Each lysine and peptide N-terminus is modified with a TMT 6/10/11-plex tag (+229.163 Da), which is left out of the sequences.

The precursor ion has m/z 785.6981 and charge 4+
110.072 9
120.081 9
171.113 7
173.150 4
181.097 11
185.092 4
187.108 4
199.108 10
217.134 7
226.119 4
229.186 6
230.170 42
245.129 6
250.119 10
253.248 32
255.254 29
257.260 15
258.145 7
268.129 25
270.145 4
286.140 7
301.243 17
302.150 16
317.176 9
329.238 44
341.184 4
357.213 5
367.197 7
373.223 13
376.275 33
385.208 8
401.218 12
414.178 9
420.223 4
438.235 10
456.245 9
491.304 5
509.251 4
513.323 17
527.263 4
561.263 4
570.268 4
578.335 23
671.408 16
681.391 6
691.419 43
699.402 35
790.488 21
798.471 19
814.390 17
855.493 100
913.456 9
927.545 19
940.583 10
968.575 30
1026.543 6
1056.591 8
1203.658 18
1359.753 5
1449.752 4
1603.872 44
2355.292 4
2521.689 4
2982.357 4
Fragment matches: 110.072 (imm(H)); 120.081 (imm(F)); 171.113 (int GI); 181.097 (int PT-H2O); 185.092 (int PS); 187.108 (int SV); 199.108 (int PT); 217.134 (int PF-CO); 230.170 (cleaved tag); 245.129 (int PF); 258.145 (int SVA); 268.129 (int PTS-H2O); 286.140 (int PTS); 301.243 (a1); 302.150 (int PFG); 329.238 (b1); 376.275 (y1); 385.208 (int PTSV); 401.218 (int PFGV); 414.178 (int FEH); 456.245 (int PTSVA); 491.304 (y2); 513.323 (b3); 527.263 (int PSWVG); 578.335 (y3); 671.408 (a4); 681.391 (b4-H2O); 691.419 (y4); 699.402 (b4); 790.488 (y5); 798.471 (b5); 855.493 (b6); 927.545 (y6); 940.583 (a7); 968.575 (b7); 1056.591 (y7); 1203.658 (y8); 1359.753 (y10); 1603.872 (y12)
Call: VPSWVGIPTSVAIPFGVFEHVLSDK (99%)
Chemical formula: C144[13C]8H233N31[15N]2O38
Precursor error: +3.5 ppm
Explained intensity: 77%
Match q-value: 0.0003
Protein's organism: Pisum sativum

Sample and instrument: The sample comes from Lathyrus oleraceus subsp. oleraceus. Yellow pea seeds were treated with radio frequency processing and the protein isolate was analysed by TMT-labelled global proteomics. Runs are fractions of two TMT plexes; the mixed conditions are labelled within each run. Conditions of this sample: material: seed protein isolate. Proteins were cut into peptides with trypsin. The peptides were measured on Q Exactive.